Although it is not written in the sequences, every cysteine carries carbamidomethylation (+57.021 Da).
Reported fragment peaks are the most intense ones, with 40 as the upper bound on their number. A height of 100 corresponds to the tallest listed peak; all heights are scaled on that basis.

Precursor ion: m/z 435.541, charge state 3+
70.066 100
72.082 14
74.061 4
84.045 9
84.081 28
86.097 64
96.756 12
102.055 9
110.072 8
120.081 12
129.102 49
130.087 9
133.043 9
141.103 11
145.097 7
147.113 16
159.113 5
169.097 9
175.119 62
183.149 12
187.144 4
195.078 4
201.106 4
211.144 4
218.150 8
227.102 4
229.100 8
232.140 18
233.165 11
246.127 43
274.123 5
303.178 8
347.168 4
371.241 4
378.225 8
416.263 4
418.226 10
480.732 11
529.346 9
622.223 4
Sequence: CIAPIKCDDGR
Probability: 0.99
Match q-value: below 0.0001 | From protein: Uncharacterized protein (TRIADDRAFT_63428, B3SAR2)
Fragment matches:
mz,ion
175.12,y1
232.14,y2
347.17,y3
622.22,y5
480.73,y8²⁺
274.12,b2
133.04,a1
246.13,a2
141.10,internal AP-CO
169.10,internal AP
183.15,internal PI-CO
211.14,internal PI
70.07,Imm-P
84.08,Imm-K-NH3
86.10,Imm-L/I

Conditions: The sample was obtained from Trichoplax sp. H2. The sample: material: whole animals. enzyme=trypsin. Run on Q Exactive, fragmented with HCD.